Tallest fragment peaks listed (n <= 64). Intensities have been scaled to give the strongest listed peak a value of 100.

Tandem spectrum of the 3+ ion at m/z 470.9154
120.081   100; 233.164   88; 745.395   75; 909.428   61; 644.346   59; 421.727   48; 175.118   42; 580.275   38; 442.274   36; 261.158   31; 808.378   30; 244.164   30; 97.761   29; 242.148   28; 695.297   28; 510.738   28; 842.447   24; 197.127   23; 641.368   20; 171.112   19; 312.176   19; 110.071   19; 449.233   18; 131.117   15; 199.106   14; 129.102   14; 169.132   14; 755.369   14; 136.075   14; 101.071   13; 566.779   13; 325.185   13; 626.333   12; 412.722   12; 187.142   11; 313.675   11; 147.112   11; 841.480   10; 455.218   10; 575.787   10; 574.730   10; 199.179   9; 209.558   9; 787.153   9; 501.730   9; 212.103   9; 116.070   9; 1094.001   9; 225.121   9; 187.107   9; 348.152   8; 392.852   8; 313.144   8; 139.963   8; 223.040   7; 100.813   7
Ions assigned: y1 (175.118), y2 (312.176), y3 (449.233), y3(2+) (225.121), y4 (580.275), y5 (695.297), y5(2+) (348.152), y6 (808.378), y7 (909.428), y7(2+) (455.218), y9(2+) (575.787), b2 (261.158), y8-17(2+) (510.738), y9-18(2+) (566.779), a2 (233.164), int LQ (242.148), imm(Q) (101.071), imm(H) (110.071), imm(F) (120.081)
Top hit: IFLQTLDMHHR [secure]
Mods: none
Formula: C63H99N19O16S
Theoretical neutral mass: 1409.7238 Da
Precursor mass error: +0.4 ppm
Source protein: Unconventional myosin-Ig (MYO1G, B0I1T2)
Species: Homo sapiens
Observed mass: 1409.724 Da

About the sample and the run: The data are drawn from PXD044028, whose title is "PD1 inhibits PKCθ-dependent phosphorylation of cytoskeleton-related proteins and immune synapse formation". Biological source: Homo sapiens. Enzyme: trypsin.